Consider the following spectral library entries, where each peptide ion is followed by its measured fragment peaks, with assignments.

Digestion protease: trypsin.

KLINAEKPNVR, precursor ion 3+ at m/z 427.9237
84.08 7 K-NH3 immonium
84.09 5
86.10 3 L/I immonium
102.05 4 E immonium
129.10 12
129.11 3
136.08 3
175.11 3
183.11 3
195.07 2
197.16 5
199.18 4
201.12 26
218.15 6
225.16 3 b(2)-NH3+
228.13 3
229.12 23
254.15 9
255.14 4
261.15 6
272.17 3
314.19 27
315.13 4
339.24 4
341.21 3
367.23 3
374.23 3
374.24 4
388.23 4 y(3)+
422.25 14 p-NH3+++
442.26 3
452.27 3
464.27 3
468.26 5 y(4)-NH3+
473.30 3
477.15 2
477.17 2
485.28 39 y(4)+
505.16 3
530.31 3
530.33 8
535.25 7
535.29 3
540.35 3 b(5)+
577.34 15 y(10)++
609.32 2
609.38 5
613.37 8 y(5)+
613.39 3
627.38 100
652.38 4 b(6)-NH3+
669.39 3 b(6)+
725.29 2
742.44 4
756.43 2
813.43 2
813.46 5 y(7)+
813.47 2
853.47 4
927.47 6
927.49 9 y(8)+
927.52 4
1040.59 7 y(9)+
1708.82 7
Confidence in the match: 0.99